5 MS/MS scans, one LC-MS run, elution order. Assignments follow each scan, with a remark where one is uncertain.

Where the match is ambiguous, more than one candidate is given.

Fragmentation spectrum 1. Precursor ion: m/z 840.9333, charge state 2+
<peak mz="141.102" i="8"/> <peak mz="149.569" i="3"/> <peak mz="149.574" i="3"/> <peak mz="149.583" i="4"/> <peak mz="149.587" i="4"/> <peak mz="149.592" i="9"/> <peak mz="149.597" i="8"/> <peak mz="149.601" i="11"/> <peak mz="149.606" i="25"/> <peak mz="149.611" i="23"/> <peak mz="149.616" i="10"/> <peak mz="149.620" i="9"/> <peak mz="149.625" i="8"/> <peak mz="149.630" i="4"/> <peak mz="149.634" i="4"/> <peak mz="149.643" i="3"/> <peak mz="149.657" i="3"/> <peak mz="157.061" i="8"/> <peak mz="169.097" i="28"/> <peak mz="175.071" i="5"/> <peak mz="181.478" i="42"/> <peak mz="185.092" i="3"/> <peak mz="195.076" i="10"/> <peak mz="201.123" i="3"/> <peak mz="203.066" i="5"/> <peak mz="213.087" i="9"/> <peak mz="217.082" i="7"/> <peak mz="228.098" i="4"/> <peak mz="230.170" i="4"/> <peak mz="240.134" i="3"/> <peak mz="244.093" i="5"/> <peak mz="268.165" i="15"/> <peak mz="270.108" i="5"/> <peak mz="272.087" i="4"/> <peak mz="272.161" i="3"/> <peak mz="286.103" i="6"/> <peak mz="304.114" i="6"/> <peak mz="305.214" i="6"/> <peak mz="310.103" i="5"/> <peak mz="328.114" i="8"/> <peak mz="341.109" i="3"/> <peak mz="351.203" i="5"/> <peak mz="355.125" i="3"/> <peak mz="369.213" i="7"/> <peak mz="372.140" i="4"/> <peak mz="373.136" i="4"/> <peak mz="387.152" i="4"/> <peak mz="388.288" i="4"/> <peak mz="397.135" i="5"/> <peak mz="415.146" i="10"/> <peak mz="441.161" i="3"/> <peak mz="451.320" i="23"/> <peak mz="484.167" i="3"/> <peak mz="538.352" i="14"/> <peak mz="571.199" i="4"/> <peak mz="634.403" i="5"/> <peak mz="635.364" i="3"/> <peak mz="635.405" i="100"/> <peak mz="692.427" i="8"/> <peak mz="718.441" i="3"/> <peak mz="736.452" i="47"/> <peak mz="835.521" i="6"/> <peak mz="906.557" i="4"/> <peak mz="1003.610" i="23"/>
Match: ETDSSSAPAVTPSK(tmtpro)
Est. probability: 99%
Other candidates: -
Elemental formula: C64[13C]7H118N16[15N]2O28
Theoretical neutral mass: 1679.8538 Da
Source protein: Ubiquitin carboxyl-terminal hydrolase 14 (Usp14, Q9JMA1)
Explained peaks:
451.32: y1+
538.35: y2+
635.41: y3+
736.45: y4+
835.52: y5+
906.56: y6+
1003.61: y7+
718.44: y4-H2O+
213.09: b2-H2O+
328.11: b3-H2O+
415.15: b4-H2O+
240.13: internal APA
268.17: internal PAV
272.16: internal AVT
286.10: internal TDS-H2O
304.11: internal TDS
369.21: internal PAVT
305.21: tag ion

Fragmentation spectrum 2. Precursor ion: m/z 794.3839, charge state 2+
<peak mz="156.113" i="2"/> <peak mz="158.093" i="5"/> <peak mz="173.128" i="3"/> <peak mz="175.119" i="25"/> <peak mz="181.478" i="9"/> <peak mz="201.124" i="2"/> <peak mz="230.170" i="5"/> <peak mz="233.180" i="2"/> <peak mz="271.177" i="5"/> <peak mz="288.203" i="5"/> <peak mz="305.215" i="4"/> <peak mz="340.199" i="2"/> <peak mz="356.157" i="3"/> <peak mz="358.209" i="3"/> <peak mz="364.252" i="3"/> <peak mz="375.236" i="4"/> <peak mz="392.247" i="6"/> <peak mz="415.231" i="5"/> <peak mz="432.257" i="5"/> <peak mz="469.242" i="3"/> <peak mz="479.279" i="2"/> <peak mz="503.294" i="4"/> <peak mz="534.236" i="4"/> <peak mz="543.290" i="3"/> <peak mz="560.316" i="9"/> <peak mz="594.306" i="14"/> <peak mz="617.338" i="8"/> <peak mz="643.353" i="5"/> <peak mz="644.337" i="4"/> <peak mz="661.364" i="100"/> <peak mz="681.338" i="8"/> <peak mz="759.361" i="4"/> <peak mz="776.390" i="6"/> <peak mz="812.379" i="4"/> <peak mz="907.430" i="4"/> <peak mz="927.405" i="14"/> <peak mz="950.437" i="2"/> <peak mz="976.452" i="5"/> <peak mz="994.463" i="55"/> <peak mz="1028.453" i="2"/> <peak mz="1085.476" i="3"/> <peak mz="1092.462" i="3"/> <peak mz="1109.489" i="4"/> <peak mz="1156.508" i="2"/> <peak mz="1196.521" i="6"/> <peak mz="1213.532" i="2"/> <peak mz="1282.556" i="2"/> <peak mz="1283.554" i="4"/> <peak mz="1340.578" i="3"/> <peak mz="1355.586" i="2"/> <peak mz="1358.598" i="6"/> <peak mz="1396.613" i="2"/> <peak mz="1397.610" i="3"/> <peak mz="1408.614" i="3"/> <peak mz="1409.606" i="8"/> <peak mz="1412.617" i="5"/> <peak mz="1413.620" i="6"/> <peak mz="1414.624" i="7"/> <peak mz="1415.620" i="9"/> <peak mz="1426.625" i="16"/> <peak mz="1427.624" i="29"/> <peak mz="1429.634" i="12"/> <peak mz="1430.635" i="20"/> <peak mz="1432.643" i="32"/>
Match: (tmtpro)-SSDSMDTGAGSIR
Est. probability: 99%
Other candidates: -
Elemental formula: C56[13C]7H107N17[15N]2O26S
Theoretical neutral mass: 1586.7531 Da
Source protein: ATPase inhibitor, mitochondrial (Atp5if1, O35143)
Explained peaks:
175.12: y1+
288.20: y2+
375.24: y3+
432.26: y4+
503.29: y5+
560.32: y6+
661.36: y7+
776.39: y8+
907.43: y9+
994.46: y10+
1109.49: y11+
1196.52: y12+
392.25: b1+
479.28: b2+
594.31: b3+
681.34: b4+
812.38: b5+
927.41: b6+
1028.45: b7+
1085.48: b8+
1156.51: b9+
1213.53: b10+
158.09: y1-NH3+
271.18: y2-NH3+
358.21: y3-NH3+
415.23: y4-NH3+
543.29: y6-NH3+
643.35: y7-H2O+
644.34: y7-NH3+
759.36: y8-NH3+
976.45: y10-H2O+
1092.46: y11-NH3+
1282.56: b11-H2O+
364.25: a1+
173.13: internal SI-CO
201.12: internal SI
305.22: tag ion

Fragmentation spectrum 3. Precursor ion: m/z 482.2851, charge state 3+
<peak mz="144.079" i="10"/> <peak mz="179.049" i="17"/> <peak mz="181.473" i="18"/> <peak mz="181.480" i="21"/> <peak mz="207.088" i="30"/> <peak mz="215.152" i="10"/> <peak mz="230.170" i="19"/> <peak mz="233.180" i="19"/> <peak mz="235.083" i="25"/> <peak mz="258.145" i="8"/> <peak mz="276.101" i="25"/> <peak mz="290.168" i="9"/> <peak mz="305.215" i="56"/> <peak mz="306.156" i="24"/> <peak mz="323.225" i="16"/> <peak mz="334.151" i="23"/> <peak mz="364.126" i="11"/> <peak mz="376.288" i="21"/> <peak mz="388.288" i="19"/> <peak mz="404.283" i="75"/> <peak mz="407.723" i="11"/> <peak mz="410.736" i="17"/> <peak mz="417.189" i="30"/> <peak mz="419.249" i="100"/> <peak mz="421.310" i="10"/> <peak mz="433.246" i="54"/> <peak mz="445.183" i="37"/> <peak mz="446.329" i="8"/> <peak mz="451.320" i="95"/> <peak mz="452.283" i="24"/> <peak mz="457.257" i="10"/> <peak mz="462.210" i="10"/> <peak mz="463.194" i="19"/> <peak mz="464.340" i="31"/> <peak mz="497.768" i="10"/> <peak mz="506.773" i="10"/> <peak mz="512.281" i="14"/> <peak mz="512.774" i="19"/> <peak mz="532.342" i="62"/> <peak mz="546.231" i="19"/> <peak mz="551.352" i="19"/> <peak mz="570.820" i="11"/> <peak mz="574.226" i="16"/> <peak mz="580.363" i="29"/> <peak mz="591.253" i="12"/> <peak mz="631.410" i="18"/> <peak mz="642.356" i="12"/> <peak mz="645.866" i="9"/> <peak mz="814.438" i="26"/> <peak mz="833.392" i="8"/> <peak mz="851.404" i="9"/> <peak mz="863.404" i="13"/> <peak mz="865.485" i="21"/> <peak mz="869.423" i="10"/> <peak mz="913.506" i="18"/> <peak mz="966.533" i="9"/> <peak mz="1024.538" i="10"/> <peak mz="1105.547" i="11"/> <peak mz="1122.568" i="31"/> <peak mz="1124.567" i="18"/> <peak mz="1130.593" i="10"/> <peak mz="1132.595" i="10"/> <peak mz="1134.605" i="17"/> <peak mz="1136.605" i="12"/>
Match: (tmtpro)-VQVN(-nh3)HEK(tmtpro)
Est. probability: 60%
Other candidates: -
Explained peaks:
451.32: y1+
580.36: y2+
814.44: y4+
407.72: y4++
913.51: y5+
457.26: y5++
404.28: b1+
532.34: b2+
631.41: b3+
865.49: b5+
433.25: b5++
497.77: b6++
1024.54: y6-NH3+
512.28: y6-H2O++
512.77: y6-NH3++
376.29: a1+
334.15: internal VN(-nh3)H
364.13: internal N(-nh3)HE
462.21: internal QVN(-nh3)H
463.19: internal VN(-nh3)HE
305.22: tag ion

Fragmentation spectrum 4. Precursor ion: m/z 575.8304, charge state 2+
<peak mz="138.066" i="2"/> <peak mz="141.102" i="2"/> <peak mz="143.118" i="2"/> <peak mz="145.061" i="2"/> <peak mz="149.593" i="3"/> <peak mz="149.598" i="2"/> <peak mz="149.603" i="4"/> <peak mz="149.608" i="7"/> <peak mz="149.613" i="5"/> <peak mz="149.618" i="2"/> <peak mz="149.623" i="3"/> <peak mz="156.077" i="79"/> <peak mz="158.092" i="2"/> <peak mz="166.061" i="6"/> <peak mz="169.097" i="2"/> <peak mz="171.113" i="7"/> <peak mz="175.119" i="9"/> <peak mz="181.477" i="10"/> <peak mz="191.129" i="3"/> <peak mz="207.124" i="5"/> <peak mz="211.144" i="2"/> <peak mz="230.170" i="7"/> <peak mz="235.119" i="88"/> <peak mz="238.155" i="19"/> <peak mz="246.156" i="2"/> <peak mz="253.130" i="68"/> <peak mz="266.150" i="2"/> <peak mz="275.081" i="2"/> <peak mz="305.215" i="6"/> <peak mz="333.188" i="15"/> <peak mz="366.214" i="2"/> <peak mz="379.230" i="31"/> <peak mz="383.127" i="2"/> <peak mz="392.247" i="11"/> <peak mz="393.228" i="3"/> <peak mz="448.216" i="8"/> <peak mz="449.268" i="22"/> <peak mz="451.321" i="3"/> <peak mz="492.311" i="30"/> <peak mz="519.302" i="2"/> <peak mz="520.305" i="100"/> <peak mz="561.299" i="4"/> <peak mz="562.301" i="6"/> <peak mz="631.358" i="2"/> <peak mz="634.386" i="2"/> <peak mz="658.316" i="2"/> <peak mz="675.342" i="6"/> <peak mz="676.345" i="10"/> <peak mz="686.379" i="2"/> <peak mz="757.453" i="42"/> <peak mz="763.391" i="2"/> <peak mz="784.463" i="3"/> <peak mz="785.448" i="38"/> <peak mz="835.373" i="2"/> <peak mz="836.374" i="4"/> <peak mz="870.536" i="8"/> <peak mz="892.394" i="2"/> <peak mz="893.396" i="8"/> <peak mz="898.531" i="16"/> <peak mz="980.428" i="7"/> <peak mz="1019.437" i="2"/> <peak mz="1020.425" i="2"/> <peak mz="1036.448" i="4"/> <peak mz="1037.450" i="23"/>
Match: (tmtpro)-SGAPS(-h2o)VLPH
Est. probability: 85%
Other candidates: -
Elemental formula: C46[13C]7H84N12[15N]2O14
Theoretical neutral mass: 1149.6467 Da
Explained peaks:
156.08: y1+
253.13: y2+
366.21: y3+
631.36: y6+
392.25: b1+
449.27: b2+
520.31: b3+
686.38: b5+
785.45: b6+
898.53: b7+
138.07: y1-H2O+
235.12: y2-H2O+
492.31: a3+
757.45: a6+
870.54: a7+
141.10: internal AP-CO
169.10: internal AP
211.14: internal LP
266.15: internal PS(-h2o)V
305.22: tag ion

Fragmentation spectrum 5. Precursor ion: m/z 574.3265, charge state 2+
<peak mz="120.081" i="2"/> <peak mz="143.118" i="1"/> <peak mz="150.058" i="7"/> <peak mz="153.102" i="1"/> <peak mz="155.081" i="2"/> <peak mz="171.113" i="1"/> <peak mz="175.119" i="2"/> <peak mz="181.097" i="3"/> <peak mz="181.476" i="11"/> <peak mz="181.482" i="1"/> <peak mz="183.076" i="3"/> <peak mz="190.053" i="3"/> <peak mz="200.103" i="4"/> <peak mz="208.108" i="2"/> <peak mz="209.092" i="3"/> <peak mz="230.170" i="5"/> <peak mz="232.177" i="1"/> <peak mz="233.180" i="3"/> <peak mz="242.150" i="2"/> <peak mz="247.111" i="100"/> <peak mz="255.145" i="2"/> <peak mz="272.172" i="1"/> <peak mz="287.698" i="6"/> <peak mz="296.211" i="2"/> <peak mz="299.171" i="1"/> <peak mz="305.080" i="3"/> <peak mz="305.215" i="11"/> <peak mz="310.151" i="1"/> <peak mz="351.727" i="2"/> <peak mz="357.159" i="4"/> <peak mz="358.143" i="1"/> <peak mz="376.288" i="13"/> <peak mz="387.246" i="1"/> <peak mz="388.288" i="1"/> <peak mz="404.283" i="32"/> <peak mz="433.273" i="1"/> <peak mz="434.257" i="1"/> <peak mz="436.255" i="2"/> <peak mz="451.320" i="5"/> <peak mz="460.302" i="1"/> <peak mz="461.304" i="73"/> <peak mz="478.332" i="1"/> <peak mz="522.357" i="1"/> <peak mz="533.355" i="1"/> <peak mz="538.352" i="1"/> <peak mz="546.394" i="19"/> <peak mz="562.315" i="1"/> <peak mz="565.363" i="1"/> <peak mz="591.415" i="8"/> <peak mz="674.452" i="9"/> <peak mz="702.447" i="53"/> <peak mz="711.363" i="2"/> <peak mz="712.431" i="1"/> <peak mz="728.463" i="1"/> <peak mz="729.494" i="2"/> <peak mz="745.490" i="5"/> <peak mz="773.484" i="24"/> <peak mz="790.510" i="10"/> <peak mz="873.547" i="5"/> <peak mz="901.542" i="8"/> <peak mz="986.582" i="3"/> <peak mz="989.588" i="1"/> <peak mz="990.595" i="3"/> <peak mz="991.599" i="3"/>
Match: (tmtpro)-VGLQAQPM
Est. probability: 99%
Other candidates: -
Elemental formula: C44[13C]7H87N11[15N]2O14S
Theoretical neutral mass: 1146.6392 Da
Explained peaks:
150.06: y1+
247.11: y2+
404.28: b1+
461.30: b2+
702.45: b4+
773.48: b5+
901.54: b6+
357.16: y3-H2O+
358.14: y3-NH3+
376.29: a1+
546.39: a3+
674.45: a4+
745.49: a5+
873.55: a6+
143.12: internal GL-CO
171.11: internal GL
200.10: internal QA
242.15: internal LQ
299.17: internal GLQ
305.22: tag ion

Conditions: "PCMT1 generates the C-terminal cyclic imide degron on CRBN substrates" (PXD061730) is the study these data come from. The study's record names Homo sapiens and Mus musculus. Sample details: run type: fraction series; material: hippocampus; tmt channels: wild type and Crbn knockout mice (4 each); fraction: 7. Proteins were cut into peptides with trypsin. Fragmentation was carried out by HCD, with Orbitrap Eclipse as the instrument.